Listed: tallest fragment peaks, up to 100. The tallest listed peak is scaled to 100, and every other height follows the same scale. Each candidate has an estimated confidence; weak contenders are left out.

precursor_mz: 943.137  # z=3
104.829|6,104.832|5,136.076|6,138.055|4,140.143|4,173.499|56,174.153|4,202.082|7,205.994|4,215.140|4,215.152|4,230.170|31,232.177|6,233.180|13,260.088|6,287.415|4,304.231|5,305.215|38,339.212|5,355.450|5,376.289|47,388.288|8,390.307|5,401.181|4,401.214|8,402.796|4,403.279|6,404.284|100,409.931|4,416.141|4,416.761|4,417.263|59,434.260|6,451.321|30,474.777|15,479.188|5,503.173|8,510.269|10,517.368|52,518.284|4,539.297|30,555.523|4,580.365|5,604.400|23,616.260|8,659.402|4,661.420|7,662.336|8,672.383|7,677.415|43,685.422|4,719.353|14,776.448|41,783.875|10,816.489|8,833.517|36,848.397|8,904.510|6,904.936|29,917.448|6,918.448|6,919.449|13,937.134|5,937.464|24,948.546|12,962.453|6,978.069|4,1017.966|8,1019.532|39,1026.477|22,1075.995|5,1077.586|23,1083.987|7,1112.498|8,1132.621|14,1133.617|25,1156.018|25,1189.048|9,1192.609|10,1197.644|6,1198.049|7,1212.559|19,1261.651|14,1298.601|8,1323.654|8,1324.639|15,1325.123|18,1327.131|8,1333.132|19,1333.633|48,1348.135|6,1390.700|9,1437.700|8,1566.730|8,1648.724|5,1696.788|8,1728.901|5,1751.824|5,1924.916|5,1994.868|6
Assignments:
  260.088 int SGD
  305.215 tag ion
  339.212 y3(2+)
  376.289 a1
  401.181 int EDR
  404.284 b1
  416.141 int GDQD
  417.263 y4(2+)
  451.321 y1
  474.777 y5(2+)
  517.368 b2
  539.297 y6(2+)
  580.365 y2
  604.400 b3
  659.402 y3-18
  661.420 b4
  662.336 y8(2+)
  677.415 y3
  719.353 y9(2+)
  776.448 b5
  783.875 y10(2+)
  816.489 y4-17
  833.517 y4
  848.397 y11(2+)
  904.510 b6
  904.936 y12(2+)
  937.134 precursor-18(3+)
  937.464 precursor-17(3+)
  948.546 y5
  962.453 y13(2+)
  1017.966 y14-17(2+)
  1019.532 b7
  1026.477 y14(2+)
  1075.995 b16(2+)
  1077.586 y6
  1083.987 y15(2+)
  1112.498 y16(2+)
  1132.621 b8
  1156.018 y17(2+)
  1189.048 b18(2+)
  1192.609 y7
  1212.559 y18(2+)
  1261.651 b9
  1323.654 y8
  1390.700 b10
  1437.700 y9
  1566.730 y10
  1994.868 b15
Suggested sequence: (tmtpro)-VISGDQDLEENMDEDRPEK(tmtpro) (99%)
Theoretical neutral mass: 2826.3839 Da | Share of listed intensity explained: 66% | Protein match: NudC domain-containing protein 1 (Nudcd1, Q6PIP5) | Protein positions: 252-270 | Protein's organism: Mus musculus | Measured neutral mass: 2826.389 Da

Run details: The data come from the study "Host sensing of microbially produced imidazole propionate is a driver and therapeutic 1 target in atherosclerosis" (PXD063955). Source organism: Mus musculus. Digestion of the proteins employed trypsin. Run on Orbitrap Fusion, fragmented with HCD.